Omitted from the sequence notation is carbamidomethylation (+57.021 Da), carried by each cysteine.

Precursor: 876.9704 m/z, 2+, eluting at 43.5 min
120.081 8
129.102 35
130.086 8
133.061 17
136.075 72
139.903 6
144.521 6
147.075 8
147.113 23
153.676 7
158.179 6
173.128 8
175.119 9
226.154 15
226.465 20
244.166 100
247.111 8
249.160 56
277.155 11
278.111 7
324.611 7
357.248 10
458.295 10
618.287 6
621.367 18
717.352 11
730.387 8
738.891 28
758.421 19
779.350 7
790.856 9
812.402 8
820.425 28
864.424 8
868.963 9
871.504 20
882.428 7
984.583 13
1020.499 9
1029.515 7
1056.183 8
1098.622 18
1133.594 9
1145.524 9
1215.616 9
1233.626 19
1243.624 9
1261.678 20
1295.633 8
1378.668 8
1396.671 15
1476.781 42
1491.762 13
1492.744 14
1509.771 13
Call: LYGGTYNLLHYTLPK [secure, 99%]
Mods: none
Chemical formula: C84H125N19O22
Calculated mass: 1751.9247 Da
Bonds covered: 12 of 14
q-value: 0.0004
Residues whose order the peaks leave open: G3-T5
Peak labels: y1 (147.113) | y2 (244.166) | y3 (357.248) | y4 (458.295) | y5 (621.367) | y6 (758.421) | y7 (871.504) | y8 (984.583) | y9 (1098.622) | y10 (1261.678) | y13 (1476.781) | y13^2 (738.891) | y14^2 (820.425) | b2 (277.155) | b8 (882.428) | b11 (1295.633) | b12 (1396.671) | b13 (1509.771) | y1-18 (129.102) | y1-17 (130.086) | y2-18 (226.154) | y13-17^2 (730.387) | b8-18 (864.424) | b12-18 (1378.668) | b13-18 (1491.762) | b13-17 (1492.744) | a2 (249.160) | internal YN (278.111) | Imm-Y (136.075)

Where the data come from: Sample conditions: organism: Mycobacterium smegmatis; material: cell lysate immunoprecipitate; treatment: anti-FLAG pull-down; time: 12 h growth. Enzyme used for proteolysis: trypsin. Acquisition: HCD on orbitrap.